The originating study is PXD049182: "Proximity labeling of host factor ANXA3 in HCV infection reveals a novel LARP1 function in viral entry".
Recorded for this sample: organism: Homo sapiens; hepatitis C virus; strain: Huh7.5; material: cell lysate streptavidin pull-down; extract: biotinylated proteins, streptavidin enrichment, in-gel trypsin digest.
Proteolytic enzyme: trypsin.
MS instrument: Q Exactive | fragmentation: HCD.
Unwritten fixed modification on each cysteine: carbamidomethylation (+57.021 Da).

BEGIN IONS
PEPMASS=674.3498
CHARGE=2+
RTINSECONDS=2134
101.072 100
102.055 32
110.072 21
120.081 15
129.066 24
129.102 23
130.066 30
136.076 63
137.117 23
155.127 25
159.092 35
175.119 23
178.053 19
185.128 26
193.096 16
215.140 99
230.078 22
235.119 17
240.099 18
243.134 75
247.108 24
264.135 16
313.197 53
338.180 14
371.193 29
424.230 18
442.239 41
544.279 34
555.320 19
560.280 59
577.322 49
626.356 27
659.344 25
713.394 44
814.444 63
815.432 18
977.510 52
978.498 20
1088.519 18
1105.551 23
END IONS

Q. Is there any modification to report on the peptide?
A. Yes, namely a heavy SILAC label on K12.

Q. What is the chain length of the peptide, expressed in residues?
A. It has 12 residues.

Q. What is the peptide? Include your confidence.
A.
#1 LEQYTSAIEGTK(+8.01) [99%]

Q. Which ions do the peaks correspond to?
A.
| m/z | ion |
|---|---|
| 101.072 | imm Q |
| 102.055 | imm E |
| 136.076 | imm Y |
| 137.117 | y1-18 |
| 155.127 | y1 |
| 185.128 | internal-AI |
| 215.140 | a2 |
| 243.134 | b2 |
| 313.197 | y3 |
| 371.193 | b3 |
| 424.230 | y4-18 |
| 442.239 | y4 |
| 544.279 | y10-18^2 |
| 555.320 | y5 |
| 626.356 | y6 |
| 713.394 | y7 |
| 814.444 | y8 |
| 977.510 | y9 |

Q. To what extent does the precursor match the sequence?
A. Error in ppm: +3.1 (calculated m/z 674.3477).

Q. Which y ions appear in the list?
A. y1, y3, y4, y5, y6, y7, y8 and y9.

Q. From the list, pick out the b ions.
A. b2 and b3.